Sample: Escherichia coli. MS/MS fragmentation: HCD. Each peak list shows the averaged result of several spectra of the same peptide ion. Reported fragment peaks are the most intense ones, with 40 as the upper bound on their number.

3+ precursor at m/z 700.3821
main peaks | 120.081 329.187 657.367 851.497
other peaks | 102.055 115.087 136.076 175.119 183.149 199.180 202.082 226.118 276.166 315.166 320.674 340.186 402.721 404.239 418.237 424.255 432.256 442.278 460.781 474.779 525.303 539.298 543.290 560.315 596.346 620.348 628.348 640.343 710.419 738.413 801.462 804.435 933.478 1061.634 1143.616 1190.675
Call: SNLIGM[Carbamidomethyl]GILPLEFPQGVTR
Confidence: firm
Calculated monoisotopic mass: 2098.1245 Da
Intensity explained: 69%
Protein match: Aconitate hydratase A (acnA, P25516)
Protein's organism: Escherichia coli
Order taken from the database: S1-N2, I4-L9, P10-L11, G16-V17
Peak annotations: y1 (175.119), y2 (276.166), y4 (432.256), y5 (560.315), y6 (657.367), y6²⁺ (329.187), y7 (804.435), y7²⁺ (402.721), y8 (933.478), y10 (1143.616), b2 (202.082), b3 (315.166), y5-NH3 (543.290), y6-NH3 (640.343), y6-NH3²⁺ (320.674), int(PQ) (226.118), int(PLE) (340.186), Imm-E (102.055), Imm-F (120.081)